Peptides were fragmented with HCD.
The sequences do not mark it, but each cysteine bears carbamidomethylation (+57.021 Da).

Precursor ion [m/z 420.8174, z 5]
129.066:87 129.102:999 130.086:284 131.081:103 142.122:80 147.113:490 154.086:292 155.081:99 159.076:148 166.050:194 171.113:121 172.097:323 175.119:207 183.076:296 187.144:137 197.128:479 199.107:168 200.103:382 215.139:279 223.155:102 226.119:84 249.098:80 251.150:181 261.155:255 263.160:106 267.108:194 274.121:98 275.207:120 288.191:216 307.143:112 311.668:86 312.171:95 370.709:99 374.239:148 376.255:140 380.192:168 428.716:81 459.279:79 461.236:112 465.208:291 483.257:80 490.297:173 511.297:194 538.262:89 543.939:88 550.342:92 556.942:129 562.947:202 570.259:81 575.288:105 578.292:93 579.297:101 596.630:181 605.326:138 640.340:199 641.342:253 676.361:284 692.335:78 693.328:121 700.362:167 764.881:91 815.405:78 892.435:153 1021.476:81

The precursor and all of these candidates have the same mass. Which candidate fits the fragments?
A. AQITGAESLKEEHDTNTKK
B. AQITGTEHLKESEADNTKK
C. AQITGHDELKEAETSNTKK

Answer: B
The counts of b and y ions that match are 9 for A, 16 for B and 9 for C.

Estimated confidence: 99%
Marked peaks: 129.102 (y1-H2O+), 130.086 (y1-NH3+), 147.113 (y1+), 183.076 (b2-NH3+), 200.103 (b2+), 275.207 (y2+), 376.255 (y3+), 380.192 (int(EHL)), 490.297 (y4+), 543.939 (y14+++), 562.947 (y15+++), 575.288 (y10++), 596.630 (y16+++), 605.326 (y5+), 676.361 (y6+), 700.362 (y12++), 764.881 (y13++), 815.405 (y14++), 892.435 (y8+), 1021.476 (y9+)